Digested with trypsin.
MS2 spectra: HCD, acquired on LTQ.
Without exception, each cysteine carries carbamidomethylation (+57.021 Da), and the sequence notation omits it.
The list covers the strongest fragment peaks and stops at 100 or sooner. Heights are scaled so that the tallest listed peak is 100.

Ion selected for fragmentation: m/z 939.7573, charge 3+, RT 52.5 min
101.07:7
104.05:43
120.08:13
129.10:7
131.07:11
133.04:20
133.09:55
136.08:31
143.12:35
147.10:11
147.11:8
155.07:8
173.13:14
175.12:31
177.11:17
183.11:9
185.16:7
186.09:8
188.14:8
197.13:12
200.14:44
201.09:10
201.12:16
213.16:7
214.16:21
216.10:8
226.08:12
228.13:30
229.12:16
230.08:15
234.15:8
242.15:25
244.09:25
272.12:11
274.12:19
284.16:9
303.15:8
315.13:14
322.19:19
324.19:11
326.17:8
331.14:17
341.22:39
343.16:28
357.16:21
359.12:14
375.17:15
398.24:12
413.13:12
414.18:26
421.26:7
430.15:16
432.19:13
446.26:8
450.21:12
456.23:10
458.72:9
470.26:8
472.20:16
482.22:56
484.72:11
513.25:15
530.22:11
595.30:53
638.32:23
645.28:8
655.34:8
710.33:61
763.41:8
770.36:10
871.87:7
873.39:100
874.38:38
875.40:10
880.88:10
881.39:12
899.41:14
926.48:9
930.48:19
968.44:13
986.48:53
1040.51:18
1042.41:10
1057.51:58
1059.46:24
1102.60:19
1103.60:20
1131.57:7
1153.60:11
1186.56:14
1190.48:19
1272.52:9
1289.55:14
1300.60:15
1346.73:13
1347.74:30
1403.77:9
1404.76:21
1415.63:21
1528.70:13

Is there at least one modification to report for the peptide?
Modifications to report: none.

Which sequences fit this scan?
QLVENADECMVLDNEALYDICFR
Estimated probability: 0.99

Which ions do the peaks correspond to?
a(1) 101.07, immonium M 104.05, immonium F 120.08, immonium C(cam) 133.04, immonium Y 136.08, y(1) 175.12, int LV-CO 185.16, int NA 186.09, int EA 201.09, int VE-CO 201.12, int LV 213.16, a(2) 214.16, int EN-CO 216.10, int EN-H2O 226.08, int VE 229.12, int DN 230.08, b(2) 242.15, int EN 244.09, int IC 274.12, int ENA 315.13, y(2) 322.19, b(3)-NH3 324.19, b(3) 341.22, int VEN 343.16, int DNE 359.12, int ENAD 430.15, b(4) 470.26, int LDNE 472.20, y(3) 482.22, y(4) 595.30, b(6)-NH3 638.32, b(6) 655.34, y(5) 710.33, b(7) 770.36, y(6) 873.39, b(8) 899.41, y(7) 986.48, b(9)-NH3 1042.41, y(8) 1057.51, y(9) 1186.56, b(10) 1190.48, b(11)-NH3 1272.52, b(11) 1289.55, y(10) 1300.60, y(11) 1415.63, y(12) 1528.70

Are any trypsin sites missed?
None were missed.